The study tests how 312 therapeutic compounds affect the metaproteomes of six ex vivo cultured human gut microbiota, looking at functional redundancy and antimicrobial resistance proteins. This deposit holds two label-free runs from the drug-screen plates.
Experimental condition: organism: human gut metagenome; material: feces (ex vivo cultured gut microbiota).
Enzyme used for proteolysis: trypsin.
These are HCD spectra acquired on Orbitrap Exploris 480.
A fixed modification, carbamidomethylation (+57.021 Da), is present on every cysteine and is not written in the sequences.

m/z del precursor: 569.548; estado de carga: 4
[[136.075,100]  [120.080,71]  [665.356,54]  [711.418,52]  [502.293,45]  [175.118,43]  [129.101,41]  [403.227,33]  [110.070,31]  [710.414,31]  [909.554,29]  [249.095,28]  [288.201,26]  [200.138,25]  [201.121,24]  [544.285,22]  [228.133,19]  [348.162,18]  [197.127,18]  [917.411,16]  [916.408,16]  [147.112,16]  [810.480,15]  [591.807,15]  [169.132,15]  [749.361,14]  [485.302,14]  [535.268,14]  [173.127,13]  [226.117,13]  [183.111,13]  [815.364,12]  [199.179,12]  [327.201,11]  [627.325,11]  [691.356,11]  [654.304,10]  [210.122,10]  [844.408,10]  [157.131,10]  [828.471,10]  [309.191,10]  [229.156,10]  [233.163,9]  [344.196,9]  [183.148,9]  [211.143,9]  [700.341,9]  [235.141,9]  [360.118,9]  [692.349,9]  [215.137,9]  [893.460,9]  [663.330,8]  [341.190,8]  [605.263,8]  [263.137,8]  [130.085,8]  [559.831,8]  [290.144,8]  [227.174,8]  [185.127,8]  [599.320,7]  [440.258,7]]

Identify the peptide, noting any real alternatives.
1. KKEVPM(+15.99)DPQLAEDIYVLDR - 0.99

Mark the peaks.
175.12 y1, 290.14 y2, 403.23 y3, 502.29 y4, 665.36 y5, 893.46 y7, 129.10 b2(2+), 485.30 b4, 844.41 b7, 535.27 b9(2+), 591.81 b10(2+), 627.33 b11(2+), 749.36 b13(2+), 360.12 int PM(+15.99)D, 654.30 int PQLAED, 136.08 Imm-Y

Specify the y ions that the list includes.
y1, y2, y3, y4, y5 and y7.

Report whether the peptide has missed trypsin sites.
2 (after K1 and K2).